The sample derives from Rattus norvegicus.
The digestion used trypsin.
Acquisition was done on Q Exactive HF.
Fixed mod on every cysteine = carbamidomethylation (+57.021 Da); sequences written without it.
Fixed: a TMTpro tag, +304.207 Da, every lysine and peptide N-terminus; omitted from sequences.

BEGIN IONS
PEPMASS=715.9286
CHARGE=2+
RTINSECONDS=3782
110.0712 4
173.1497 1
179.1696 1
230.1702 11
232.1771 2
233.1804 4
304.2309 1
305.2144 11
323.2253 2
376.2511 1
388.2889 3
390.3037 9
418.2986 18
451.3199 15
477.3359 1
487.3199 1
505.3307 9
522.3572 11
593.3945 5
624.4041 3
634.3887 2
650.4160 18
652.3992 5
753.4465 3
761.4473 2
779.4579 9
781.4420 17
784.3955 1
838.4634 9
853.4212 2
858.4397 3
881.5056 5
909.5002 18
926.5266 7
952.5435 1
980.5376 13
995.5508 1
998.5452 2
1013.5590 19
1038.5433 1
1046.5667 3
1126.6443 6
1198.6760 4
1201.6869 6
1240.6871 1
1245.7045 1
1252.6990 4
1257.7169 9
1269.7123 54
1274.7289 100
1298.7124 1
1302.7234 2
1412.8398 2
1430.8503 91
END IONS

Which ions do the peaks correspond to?
305.2144 whole tag, 390.3037 a(1)+, 418.2986 b(1)+, 451.3199 y(1)+, 477.3359 a(2)+, 487.3199 b(2)-H2O+, 505.3307 b(2)+, 522.3572 y(2)+, 593.3945 y(3)+, 624.4041 a(3)+, 634.3887 b(3)-H2O+, 650.4160 y(4)+, 652.3992 b(3)+, 753.4465 a(4)+, 761.4473 y(5)-H2O+, 779.4579 y(5)+, 781.4420 b(4)+, 838.4634 b(5)+, 881.5056 a(6)+, 909.5002 b(6)+, 926.5266 y(6)+, 952.5435 a(7)+, 980.5376 b(7)+, 995.5508 y(7)-H2O+, 1013.5590 y(7)+, 1430.8503 precursor+

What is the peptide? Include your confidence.
LSFEGAAK [0.99]

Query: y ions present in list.
y1, y2, y3, y4, y5, y6 and y7.

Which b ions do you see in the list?
b1, b2, b3, b4, b5, b6 and b7.

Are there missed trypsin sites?
Zero missed sites.

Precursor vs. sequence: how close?
Calc. m/z 715.9286, error 0.0 ppm.